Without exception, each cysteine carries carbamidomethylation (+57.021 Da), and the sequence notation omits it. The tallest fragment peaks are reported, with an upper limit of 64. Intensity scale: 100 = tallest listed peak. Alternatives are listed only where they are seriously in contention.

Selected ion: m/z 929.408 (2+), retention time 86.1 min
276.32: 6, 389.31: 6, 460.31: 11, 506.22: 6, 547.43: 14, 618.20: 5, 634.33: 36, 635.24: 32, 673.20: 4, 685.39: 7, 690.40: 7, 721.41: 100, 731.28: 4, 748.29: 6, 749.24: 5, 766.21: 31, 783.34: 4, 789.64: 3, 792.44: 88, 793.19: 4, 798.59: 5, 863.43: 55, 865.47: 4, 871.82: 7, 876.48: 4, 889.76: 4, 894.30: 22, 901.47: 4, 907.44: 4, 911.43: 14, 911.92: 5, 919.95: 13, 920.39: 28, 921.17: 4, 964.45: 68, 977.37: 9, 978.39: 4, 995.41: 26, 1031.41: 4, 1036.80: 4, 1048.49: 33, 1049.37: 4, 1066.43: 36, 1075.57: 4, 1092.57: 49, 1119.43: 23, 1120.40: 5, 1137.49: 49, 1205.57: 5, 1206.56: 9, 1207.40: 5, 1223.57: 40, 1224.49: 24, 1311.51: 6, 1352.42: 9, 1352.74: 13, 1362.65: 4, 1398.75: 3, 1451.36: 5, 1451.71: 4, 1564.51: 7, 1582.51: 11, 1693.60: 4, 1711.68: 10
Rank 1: DFDQEMQTAASSSALEK
Conf.: 0.99
Not ruled out: none in contention
Elemental formula: C76H120N20O32S
Calculated mass: 1856.8098 Da
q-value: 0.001
Neutral mass: 1856.801 Da
Peptide ends: one end was not made by the enzyme
Marked peaks:
721.41 y7
792.44 y8
964.45 y10
863.43 y9
1137.49 b10
1092.57 y11
1223.57 y12
1066.43 b9
634.33 y6
1048.49 b9-H2O
766.21 b6
920.39 parent-H2O²⁺
995.41 b8
1119.43 b10-H2O
894.30 b7
547.43 y5
1352.74 y13
1582.51 b15
460.31 y4
1711.68 b16
1206.56 y12-NH3 or b11-H2O
977.37 b8-H2O
871.82 y16²⁺
506.22 b4
1311.51 b12
389.31 y3
748.29 b6-H2O
276.32 y2
1205.57 y12-H2O
798.59 y15²⁺
618.20 b5-NH3
1693.60 b16-H2O
1075.57 y11-NH3
1451.71 b14-H2O
1398.75 b13

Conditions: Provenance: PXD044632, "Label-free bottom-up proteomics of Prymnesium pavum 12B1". Sample: Prymnesium parvum. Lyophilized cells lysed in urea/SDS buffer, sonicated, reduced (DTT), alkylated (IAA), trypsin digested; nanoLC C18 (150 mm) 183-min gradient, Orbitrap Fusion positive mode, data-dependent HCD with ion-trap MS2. The sample: strain: 12B1; material: lyophilized cell pellet; extract: tryptic peptides (urea/SDS lysate). The sample was digested using trypsin. The instrument in this experiment was Orbitrap Fusion; ions were fragmented by CID. Low-resolution MS/MS; allow 0.5 m/z on fragment masses.